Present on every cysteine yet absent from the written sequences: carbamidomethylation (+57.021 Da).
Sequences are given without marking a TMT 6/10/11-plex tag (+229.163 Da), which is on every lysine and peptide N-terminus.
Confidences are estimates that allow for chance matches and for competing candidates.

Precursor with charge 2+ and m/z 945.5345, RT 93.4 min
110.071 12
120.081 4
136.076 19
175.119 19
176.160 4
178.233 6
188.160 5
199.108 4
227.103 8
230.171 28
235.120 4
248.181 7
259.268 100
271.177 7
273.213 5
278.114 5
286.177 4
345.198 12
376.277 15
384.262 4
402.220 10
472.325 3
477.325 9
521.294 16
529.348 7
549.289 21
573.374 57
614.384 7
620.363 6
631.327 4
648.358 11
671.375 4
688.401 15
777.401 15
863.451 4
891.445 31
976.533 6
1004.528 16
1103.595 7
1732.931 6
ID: DGFVENIVVN(deam)TALLR [99%]
PTMs: deamidation on N10
Share of listed intensity explained: 57%
Bonds covered: 12 of 14
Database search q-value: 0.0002
Species: Bacillus subtilis
Measured neutral mass: 1889.054 Da
Order taken from the database: A12-L14
Peak labels: 120.081: immonium F; 175.119: y1; 230.171: whole tag; 271.177: y2-NH3; 286.177: internal TAL; 345.198: b1; 384.262: y3-NH3; 402.220: b2; 472.325: y4; 521.294: a3; 549.289: b3; 573.374: y5; 620.363: a4; 648.358: b4; 671.375: y6-NH3; 688.401: y6; 777.401: b5; 863.451: a6; 891.445: b6; 976.533: a7; 1004.528: b7; 1103.595: b8

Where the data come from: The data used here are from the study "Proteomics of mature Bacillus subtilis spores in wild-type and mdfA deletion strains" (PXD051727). Organism: Bacillus subtilis PY79. Sample details: strain: PY79; material: mature spores; extract: high pH reversed-phase peptide fraction; fraction: 3. Protease for the digest: trypsin. MS/MS acquired on Orbitrap Fusion.